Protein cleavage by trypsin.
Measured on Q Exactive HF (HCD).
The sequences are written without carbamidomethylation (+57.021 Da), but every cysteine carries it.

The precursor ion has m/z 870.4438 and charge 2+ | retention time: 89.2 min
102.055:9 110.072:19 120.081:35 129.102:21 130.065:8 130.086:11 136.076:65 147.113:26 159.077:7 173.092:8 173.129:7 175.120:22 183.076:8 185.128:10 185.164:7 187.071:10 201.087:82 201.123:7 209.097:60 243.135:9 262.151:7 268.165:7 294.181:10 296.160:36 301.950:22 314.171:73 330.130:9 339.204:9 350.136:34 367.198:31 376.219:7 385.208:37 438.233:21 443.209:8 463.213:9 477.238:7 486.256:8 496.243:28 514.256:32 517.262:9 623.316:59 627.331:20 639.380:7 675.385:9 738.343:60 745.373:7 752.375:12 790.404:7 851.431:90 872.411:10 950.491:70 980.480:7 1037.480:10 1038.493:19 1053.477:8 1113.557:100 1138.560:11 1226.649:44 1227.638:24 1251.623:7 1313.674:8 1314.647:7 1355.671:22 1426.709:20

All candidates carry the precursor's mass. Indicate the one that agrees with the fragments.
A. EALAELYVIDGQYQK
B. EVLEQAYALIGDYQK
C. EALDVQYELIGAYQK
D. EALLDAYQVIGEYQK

Answer A: EALAELYVIDGQYQK. Matched ions (b and y): 16 for A, 2 for B, 5 for C and 5 for D.

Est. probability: 99%
Ion assignments:
147.113: y1
438.233: y3
623.316: y5
738.343: y6
851.431: y7
950.491: y8
1113.557: y9
1226.649: y10
1355.671: y11
1426.709: y12
201.087: b2
314.171: b3
385.208: b4
514.256: b5
627.331: b6
790.404: b7
129.102: y1-H2O
130.086: y1-NH3
183.076: b2-H2O
296.160: b3-H2O
367.198: b4-H2O
496.243: b5-H2O
102.055: a1
173.092: a2
486.256: a5
185.128: internal AL
243.135: internal EL
477.238: internal AELY
136.076: Y immonium